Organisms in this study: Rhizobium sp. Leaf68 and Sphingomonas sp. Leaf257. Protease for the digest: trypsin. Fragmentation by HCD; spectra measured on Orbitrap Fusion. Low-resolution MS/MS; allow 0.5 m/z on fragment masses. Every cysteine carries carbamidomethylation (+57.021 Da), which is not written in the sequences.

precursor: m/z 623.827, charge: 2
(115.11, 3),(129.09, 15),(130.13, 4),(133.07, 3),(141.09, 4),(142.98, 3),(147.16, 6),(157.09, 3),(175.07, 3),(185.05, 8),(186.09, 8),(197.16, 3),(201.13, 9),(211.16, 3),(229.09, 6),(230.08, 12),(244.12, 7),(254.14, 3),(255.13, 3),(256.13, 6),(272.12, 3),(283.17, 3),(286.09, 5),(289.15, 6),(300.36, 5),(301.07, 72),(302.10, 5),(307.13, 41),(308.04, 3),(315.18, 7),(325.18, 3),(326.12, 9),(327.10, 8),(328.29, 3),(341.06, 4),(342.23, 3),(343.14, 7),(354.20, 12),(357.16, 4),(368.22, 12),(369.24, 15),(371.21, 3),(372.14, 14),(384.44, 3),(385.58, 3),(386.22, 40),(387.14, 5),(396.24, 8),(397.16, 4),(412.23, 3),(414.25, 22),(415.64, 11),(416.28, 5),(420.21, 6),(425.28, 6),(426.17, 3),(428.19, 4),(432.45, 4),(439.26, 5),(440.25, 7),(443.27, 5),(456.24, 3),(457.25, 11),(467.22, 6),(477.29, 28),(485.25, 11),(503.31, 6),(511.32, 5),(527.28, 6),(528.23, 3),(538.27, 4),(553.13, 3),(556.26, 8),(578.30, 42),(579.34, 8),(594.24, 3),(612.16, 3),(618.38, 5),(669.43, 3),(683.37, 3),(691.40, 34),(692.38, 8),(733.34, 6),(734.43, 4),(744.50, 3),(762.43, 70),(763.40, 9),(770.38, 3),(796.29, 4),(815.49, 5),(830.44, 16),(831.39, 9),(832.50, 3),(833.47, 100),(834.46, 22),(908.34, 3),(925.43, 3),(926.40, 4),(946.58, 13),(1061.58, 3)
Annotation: 129.09 [b2], 147.16 [y1], 283.17 [b4-H2O], 289.15 [y2-H2O], 301.07 [b4], 307.13 [y2], 386.22 [a5], 396.24 [b5-H2O], 414.25 [b5], 420.21 [y3], 457.25 [a6], 467.22 [b6-H2O], 477.29 [y4], 485.25 [b6], 538.27 [b7-H2O], 556.26 [b7], 578.30 [y5], 579.34 [y5+i], 669.43 [b8], 691.40 [y6], 692.38 [y6+i], 744.50 [y7-H2O], 762.43 [y7], 763.40 [y7+i], 770.38 [b9], 815.49 [y8-H2O], 833.47 [y8], 834.46 [y8+i], 946.58 [y9], 1061.58 [y10]
Best hit: AGGDIAALTGICK (0.99)
Molecular formula: C52H91N15O18S
Calculated monoisotopic mass: 1245.6387 Da
Backbone bonds with an ion: 11 of 12
Observed mass: 1245.639 Da